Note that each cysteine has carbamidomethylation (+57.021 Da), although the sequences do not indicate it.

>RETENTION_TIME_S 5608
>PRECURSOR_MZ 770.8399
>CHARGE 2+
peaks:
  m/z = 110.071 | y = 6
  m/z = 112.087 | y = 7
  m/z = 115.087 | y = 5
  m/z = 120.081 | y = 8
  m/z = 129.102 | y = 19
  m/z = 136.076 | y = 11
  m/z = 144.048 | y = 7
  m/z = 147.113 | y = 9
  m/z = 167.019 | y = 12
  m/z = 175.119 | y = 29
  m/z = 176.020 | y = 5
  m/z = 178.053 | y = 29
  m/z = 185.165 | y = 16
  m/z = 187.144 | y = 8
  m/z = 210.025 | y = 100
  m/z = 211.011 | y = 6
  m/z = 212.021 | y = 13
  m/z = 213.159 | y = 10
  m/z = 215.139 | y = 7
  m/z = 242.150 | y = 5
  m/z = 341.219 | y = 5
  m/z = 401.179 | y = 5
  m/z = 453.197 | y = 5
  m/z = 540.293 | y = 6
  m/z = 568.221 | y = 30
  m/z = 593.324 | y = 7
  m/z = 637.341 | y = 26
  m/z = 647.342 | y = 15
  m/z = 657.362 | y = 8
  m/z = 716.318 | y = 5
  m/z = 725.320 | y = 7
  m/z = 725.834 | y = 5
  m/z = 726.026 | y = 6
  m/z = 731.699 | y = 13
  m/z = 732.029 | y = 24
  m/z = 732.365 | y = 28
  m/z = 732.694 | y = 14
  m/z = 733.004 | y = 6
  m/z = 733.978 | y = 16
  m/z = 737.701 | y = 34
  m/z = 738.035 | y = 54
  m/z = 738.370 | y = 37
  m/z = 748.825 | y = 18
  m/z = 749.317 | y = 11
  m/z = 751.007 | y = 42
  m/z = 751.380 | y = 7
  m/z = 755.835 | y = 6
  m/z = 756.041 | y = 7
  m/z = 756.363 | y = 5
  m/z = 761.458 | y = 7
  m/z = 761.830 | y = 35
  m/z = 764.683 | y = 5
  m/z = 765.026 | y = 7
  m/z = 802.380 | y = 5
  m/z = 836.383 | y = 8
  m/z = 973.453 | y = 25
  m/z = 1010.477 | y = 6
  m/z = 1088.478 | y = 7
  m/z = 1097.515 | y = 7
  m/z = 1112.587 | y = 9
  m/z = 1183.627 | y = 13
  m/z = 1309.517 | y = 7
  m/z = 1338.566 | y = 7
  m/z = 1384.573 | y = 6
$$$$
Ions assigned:
m/z 175.119: y1
m/z 716.318: y5
m/z 973.453: y8
m/z 1088.478: y9
m/z 215.139: b2
m/z 453.197: b4
m/z 568.221: b5
m/z 1309.517: y11-NH3
m/z 187.144: a2
m/z 761.830: parent-H2O²⁺
m/z 112.087: immonium R-NH3
m/z 120.081: immonium F
m/z 136.076: immonium Y
Best candidate: LTSEDSAVYFCAR and a sodium ion in place of a proton (+21.982 Da), position not fixed by the fragments (40%); or none of these (60%)

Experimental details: Species in the dataset: Homo sapiens and Mus musculus. Digestion enzyme: trypsin. MS used: Q Exactive.